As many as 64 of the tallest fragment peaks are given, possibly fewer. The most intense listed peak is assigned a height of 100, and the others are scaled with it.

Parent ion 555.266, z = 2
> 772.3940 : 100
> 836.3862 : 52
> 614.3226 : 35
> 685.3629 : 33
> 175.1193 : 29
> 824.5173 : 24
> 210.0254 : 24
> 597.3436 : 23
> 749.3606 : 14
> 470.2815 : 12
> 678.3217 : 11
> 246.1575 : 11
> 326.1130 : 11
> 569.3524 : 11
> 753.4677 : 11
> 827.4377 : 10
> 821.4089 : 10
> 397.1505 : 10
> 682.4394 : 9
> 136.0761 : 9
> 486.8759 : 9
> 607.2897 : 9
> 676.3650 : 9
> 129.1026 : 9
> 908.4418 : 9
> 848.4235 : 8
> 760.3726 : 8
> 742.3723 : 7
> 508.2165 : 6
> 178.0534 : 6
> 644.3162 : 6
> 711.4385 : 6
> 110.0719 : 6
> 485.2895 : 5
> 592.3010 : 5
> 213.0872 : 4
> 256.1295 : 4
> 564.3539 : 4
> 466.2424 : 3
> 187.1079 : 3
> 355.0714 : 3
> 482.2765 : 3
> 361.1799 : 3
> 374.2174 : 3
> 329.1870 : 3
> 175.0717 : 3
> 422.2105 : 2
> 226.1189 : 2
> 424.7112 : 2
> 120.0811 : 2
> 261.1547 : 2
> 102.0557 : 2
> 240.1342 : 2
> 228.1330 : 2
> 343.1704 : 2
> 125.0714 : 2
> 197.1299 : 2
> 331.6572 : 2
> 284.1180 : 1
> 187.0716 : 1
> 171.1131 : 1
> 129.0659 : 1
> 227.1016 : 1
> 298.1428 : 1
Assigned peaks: 175.1193 -> y(1), 246.1575 -> y(2), 361.1799 -> y(3), 508.2165 -> y(4), 607.2897 -> y(5), 678.3217 -> y(6), 836.3862 -> y(8), 175.0717 -> b(2), 749.3606 -> b(8), 343.1704 -> y(3)-H2O, 614.3226 -> y(6)-CH4SO, 685.3629 -> y(7)-CH4SO, 772.3940 -> y(8)-CH4SO, 256.1295 -> b(3)-H2O
Suggested sequence: SSVSAAVM[+15.9949]DAR
Reliability: 0.99
Alternative assignments: n/a
Mods: oxidation on M8 | Elemental formula: C43H76N14O18S | Calculated mass: 1108.5183 Da | Protein: SEC7 domain-containing protein (CHLRE_09g390319v5, A0A2K3DE29) | Protein positions: 421-431 | Protein's organism: Chlamydomonas reinhardtii | Measured neutral mass: 1108.517 Da

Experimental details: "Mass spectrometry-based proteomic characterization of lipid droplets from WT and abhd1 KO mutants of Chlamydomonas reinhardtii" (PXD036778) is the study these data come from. Taxonomy: Chlamydomonas reinhardtii. Conditions of this sample: material: isolated lipid droplets; treatment: nitrogen starvation; genotype: wild type. Peptides were produced with trypsin as the protease. Recorded on Q Exactive HF.